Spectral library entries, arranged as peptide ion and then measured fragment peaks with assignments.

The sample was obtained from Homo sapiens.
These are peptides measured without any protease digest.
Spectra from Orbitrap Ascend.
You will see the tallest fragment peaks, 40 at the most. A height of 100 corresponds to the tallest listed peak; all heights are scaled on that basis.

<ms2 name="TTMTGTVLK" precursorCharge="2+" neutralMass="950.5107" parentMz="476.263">
<mass_to_charge>120.081 129.102 131.081 136.076 147.113 157.097 159.077 173.129 175.108 181.061 185.092 203.103 205.100 216.098 223.144 242.150 259.165 260.197 287.136 452.250 517.292 517.341 553.300 600.370 618.383 627.401 653.362 664.318 681.356 731.413 735.404 749.423 751.404 764.460 793.392 794.447 837.389 850.472 889.482 950.573</mass_to_charge>
<y>4 9 10 4 8 15 6 5 24 4 8 14 6 9 4 4 29 8 4 4 11 12 13 3 56 4 4 7 16 9 21 100 4 12 10 13 11 13 27 6</y>
<label>"" "y1-H2O" "" "" "y1" "" "" "" "a2" "" "b2-H2O" "b2" "" "" "" "" "" "y2" "" "" "" "" "" "y6-H2O" "y6" "" "" "" "" "y7-H2O" "" "y7" "" "" "" "" "" "y8" "" ""</label>
</ms2>
Match confidence: very high

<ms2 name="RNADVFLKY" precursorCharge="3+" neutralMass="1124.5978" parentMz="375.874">
<mass_to_charge>120.081 125.060 129.102 165.091 169.086 169.134 172.116 197.081 204.139 215.092 215.128 217.137 229.155 233.165 242.187 245.131 245.186 263.143 271.151 279.171 295.154 310.176 314.194 323.149 323.186 341.160 342.189 358.070 359.170 360.066 416.754 423.260 440.189 457.216 482.274 556.285 570.331 575.006 736.179 751.454</mass_to_charge>
<y>39 4 39 4 7 33 6 3 3 4 10 100 10 5 9 26 5 11 12 9 5 13 7 11 4 8 17 17 4 10 5 8 5 87 8 11 6 4 3 17</y>
<label>"F immonium" "" "" "" "" "" "" "" "" "" "" "" "" "" "" "" "" "" "b2" "" "" "y2" "a3" "" "" "" "b3" "" "" "" "" "y3" "b4-NH3" "b4" "" "b5" "y4" "" "" ""</label>
</ms2>
Match confidence: very high